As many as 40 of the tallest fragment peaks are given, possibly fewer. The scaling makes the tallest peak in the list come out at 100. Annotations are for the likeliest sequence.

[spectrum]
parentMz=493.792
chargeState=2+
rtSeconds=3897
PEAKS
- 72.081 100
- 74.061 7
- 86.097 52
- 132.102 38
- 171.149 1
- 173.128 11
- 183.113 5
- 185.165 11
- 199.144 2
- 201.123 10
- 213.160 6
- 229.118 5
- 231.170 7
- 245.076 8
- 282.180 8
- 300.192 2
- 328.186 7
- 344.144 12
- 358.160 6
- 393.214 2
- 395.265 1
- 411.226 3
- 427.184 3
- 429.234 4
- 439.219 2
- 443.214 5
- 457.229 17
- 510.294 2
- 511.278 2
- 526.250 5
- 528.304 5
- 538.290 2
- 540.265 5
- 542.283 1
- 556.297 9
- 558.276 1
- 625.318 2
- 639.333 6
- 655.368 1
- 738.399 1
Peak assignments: y1 = 132.102, y2 = 231.170, b2 = 213.160, b3 = 328.186, b4 = 457.229, b5 = 556.297, b6 = 655.368, b4-H2O = 439.219, b5-H2O = 538.290, b7-H2O = 738.399, a2 = 185.165, a3 = 300.192, a4 = 429.234, a5 = 528.304, int. VV-CO = 171.149, int. VT-CO = 173.128, int. VT-H2O = 183.113, int. VV = 199.144, int. VT = 201.123, int. LD = 229.118, int. DE = 245.076, int. DEV = 344.144, int. LDE = 358.160, int. DEVV = 443.214, immonium V = 72.081, immonium T = 74.061, immonium L/I = 86.097
Interpretation: VLDEVVTVL (probable, 90%); VDIEVLSVL (unlikely, 5%)
Modifications: none; Calculated monoisotopic mass: 985.5696 Da; Explained intensity: 89%; Backbone bonds with an ion: 7 of 8; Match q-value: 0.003; Source protein: Tubulin-specific chaperone D (TBCD, Q9BTW9); Taxon: Homo sapiens; Order not fixed by the main ion series: V1-L2

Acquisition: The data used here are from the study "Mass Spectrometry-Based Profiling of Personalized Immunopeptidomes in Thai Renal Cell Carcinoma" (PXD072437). Sample from Homo sapiens. No protease step here; the peptides were measured undigested. Spectrometer: Q Exactive HF.